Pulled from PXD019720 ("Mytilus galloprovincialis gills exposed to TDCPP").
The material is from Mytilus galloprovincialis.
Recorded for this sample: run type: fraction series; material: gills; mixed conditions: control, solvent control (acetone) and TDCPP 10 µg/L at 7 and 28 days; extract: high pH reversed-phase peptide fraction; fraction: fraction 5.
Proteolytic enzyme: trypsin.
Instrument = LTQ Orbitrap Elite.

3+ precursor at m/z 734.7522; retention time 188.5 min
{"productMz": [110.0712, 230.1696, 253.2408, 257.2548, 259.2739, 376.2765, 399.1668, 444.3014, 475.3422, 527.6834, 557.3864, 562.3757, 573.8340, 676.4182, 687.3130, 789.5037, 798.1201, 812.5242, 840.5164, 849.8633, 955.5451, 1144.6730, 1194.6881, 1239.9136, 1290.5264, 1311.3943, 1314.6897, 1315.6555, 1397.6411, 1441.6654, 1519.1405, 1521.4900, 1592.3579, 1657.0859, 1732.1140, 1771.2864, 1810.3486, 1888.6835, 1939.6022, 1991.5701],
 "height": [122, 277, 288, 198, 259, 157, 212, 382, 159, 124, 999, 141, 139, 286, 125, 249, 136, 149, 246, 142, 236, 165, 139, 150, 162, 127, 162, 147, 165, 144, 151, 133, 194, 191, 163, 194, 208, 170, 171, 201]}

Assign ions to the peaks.
230.1696 cleaved tag; 376.2765 y1; 399.1668 int PWD; 444.3014 b2; 475.3422 y2; 557.3864 b3; 562.3757 y3; 676.4182 y4; 789.5037 y5; 812.5242 a5; 840.5164 b5; 955.5451 b6

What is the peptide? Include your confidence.
  [TMT6plex]-TILPWDEETVINSVK[TMT6plex] (high)

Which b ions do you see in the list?
b2, b3, b5 and b6.

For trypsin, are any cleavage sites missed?
None were missed.